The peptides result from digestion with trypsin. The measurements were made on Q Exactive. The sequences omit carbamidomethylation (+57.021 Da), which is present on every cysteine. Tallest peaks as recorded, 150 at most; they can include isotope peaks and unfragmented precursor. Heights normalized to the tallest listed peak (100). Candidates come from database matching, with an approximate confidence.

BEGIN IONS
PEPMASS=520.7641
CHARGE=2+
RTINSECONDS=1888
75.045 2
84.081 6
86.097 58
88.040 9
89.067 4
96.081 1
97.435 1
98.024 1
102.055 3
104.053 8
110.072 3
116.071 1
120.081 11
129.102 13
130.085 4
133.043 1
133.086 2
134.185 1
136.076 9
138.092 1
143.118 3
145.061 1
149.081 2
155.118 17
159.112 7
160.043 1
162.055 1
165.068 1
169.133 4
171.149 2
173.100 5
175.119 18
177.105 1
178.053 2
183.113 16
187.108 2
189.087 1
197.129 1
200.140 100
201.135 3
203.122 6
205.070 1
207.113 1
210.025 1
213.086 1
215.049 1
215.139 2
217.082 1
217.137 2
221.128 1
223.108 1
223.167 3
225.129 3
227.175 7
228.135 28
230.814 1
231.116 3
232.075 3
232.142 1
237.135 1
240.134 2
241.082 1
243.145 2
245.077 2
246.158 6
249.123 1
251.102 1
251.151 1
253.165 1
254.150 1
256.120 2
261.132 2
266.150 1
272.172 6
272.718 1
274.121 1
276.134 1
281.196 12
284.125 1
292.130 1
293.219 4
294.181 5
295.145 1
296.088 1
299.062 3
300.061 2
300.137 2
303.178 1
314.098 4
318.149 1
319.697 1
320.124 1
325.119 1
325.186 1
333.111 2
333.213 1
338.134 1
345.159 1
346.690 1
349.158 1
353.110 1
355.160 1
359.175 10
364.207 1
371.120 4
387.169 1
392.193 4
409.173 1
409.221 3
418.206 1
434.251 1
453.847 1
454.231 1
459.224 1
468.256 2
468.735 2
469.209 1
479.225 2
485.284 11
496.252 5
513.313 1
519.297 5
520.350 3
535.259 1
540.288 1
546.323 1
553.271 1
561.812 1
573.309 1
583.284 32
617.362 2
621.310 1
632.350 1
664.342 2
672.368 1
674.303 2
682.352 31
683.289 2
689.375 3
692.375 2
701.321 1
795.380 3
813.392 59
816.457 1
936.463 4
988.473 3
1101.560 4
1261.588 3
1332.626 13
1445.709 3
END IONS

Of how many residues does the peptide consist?
It contains 9 residues.

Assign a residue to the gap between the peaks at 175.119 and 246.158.
Subtraction gives 71.039, which matches the residue mass of alanine (A) (71.037).

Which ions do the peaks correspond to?
175.119 → y1
246.158 → y2
409.221 → y3
496.252 → y4
583.284 → y5
682.352 → y6
813.392 → y7
228.135 → b2
359.175 → b3
392.193 → y3-NH3
479.225 → y4-NH3
664.342 → y6-H2O
200.140 → a2
159.112 → internal VS-CO
187.108 → internal VS
203.122 → internal MV-CO
223.108 → internal SY-CO
231.116 → internal MV
251.102 → internal SY
300.137 → internal MVS-H2O
318.149 → internal MVS
320.124 → internal SSY-H2O
338.134 → internal SSY
409.173 → internal SSYA
86.097 → imm L/I
104.053 → imm M
136.076 → imm Y

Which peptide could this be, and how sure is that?
NIMVSSYAR - firm

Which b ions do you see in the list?
b2 and b3.

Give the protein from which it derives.
Tubulin gamma chain (TUBG1, Q9XFG3, Physcomitrium patens), residues 302 to 310; it is shared, with other genes numbering 1.